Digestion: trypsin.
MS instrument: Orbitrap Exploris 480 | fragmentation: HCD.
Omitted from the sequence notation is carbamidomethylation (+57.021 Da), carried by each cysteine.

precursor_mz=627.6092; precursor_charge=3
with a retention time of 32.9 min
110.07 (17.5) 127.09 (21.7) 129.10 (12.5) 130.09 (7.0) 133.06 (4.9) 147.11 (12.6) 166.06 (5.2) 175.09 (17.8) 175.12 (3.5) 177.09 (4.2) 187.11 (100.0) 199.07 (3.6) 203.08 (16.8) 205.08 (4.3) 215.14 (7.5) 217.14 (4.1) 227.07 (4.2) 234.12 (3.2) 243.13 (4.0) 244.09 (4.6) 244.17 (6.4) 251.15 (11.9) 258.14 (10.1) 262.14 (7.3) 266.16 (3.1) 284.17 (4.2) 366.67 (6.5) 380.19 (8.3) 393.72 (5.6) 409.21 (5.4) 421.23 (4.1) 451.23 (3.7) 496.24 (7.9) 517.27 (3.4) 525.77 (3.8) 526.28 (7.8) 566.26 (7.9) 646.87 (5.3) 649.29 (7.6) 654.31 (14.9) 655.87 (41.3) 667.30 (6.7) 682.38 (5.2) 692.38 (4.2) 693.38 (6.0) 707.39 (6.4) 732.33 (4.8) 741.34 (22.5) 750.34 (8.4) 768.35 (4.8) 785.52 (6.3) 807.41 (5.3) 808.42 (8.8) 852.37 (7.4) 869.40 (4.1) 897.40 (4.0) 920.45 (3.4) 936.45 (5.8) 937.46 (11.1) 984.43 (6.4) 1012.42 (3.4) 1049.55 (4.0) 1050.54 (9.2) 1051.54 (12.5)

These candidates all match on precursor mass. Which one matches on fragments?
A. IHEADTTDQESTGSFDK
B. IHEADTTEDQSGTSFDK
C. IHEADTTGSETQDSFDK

IHEADTTEDQSGTSFDK, option B. Matched b and y ions: 12 for A, 16 for B and 10 for C.

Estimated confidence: 99%
Fragment annotation: 110.07 (imm. H), 129.10 (y1-H2O), 130.09 (y1-NH3), 147.11 (y1), 251.15 (b2), 262.14 (y2), 380.19 (b3), 409.21 (y3), 451.23 (b4), 496.24 (y4), 566.26 (b5), 649.29 (b6-H2O), 654.31 (y6), 667.30 (b6), 741.34 (y7), 750.34 (b7-H2O), 768.35 (b7), 852.37 (y8-NH3), 869.40 (y8), 897.40 (b8), 984.43 (y9), 1012.42 (b9)